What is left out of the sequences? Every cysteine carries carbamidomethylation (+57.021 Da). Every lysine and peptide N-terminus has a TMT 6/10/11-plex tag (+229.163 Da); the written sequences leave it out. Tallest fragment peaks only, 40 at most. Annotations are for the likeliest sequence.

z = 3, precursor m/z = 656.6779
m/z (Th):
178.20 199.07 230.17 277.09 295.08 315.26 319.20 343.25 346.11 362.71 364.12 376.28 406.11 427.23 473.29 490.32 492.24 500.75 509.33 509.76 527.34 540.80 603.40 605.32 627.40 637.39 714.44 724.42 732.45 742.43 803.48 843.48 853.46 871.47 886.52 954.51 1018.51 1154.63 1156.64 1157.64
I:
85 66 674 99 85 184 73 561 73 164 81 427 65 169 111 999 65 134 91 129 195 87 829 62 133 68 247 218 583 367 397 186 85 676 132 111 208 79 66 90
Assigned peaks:
230.17  cleaved tag
277.09  EM[Oxidation] internal
295.08  M[Oxidation]M[Oxidation] internal
315.26  a1
343.25  b1
346.11  SEM[Oxidation]-H2O internal
364.12  SEM[Oxidation] internal
376.28  y1
473.29  y2-NH3
490.32  y2
509.33  b3-H2O
527.34  b3
603.40  y3
637.39  b4-H2O
714.44  y4-H2O
724.42  b5-H2O
732.45  y4
742.43  b5
803.48  y5
843.48  a6
853.46  b6-H2O
871.47  b6
886.52  y6-CH4SO
954.51  b7-CH4SO
1018.51  b7
Assignment: LPSQSEM[Oxidation]M[Oxidation]AEINK (99%)
Elemental formula: C77[13C]8H144N18[15N]2O28S2; Theoretical neutral mass: 1967.0109 Da; Precursor error: +0.5 ppm; Bonds covered: 10 of 12; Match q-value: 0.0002; From protein: Flavin-containing monooxygenase 5 (Fmo5, P97872); Organism: Mus musculus; Residues the ladder does not order: P2-S3, Q4-S5

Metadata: The analysed material came from Mus musculus. Protease used: trypsin. Acquired on Orbitrap Fusion Lumos with HCD.